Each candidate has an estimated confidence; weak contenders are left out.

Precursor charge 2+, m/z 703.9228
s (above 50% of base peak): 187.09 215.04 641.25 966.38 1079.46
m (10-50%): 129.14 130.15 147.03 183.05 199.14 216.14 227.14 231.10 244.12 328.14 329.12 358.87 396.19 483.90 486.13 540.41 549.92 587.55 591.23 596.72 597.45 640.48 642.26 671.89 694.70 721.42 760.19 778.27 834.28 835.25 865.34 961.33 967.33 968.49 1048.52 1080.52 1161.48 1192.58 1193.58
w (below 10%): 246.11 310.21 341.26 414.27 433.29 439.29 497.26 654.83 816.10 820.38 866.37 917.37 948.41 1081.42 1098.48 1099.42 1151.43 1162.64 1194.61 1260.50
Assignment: TIIITSHPGQIVK 99%
Modified residues: none
Mass error: +1.2 ppm
Explained intensity: 65%
Bond coverage: 9 of 12
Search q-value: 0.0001
Residues the ladder does not order: T1-I2, P8-Q10
Identified fragments:
mz,ion
147.03,y1
187.09,a2
215.04,b2
246.11,y2
310.21,b3-H2O
328.14,b3
341.26,y3-H2O
433.29,y8++
483.90,y9++
540.41,y10++
596.72,y11++
641.25,y6
642.26,y6 isotope
694.70,precursor-H2O++
778.27,y7
865.34,y8
866.37,y8 isotope
948.41,y9-H2O
966.38,y9
967.33,y9 isotope
1048.52,b10
1079.46,y10
1080.52,y10 isotope
1161.48,b11
1162.64,b11 isotope
1192.58,y11
1193.58,y11 isotope
1260.50,b12

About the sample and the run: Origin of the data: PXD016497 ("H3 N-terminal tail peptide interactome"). The sample was taken from Xenopus laevis. Streptavidin beads carrying biotinylated H3.3 tail peptides incubated with interphase or mitotic egg extracts, washed, on-bead trypsin/LysC digestion, C18 StageTip desalting; RSLCnano nanoLC coupled to an Orbitrap Fusion Tribrid; Sequest HF search (Proteome Discoverer). Sample details: material: egg extract; extract: biotinylated H3.3 N-terminal tail peptide pull-down, streptavidin beads. The digestion used trypsin. Fragment ions were generated by HCD. Fragment tolerance: 0.5 m/z.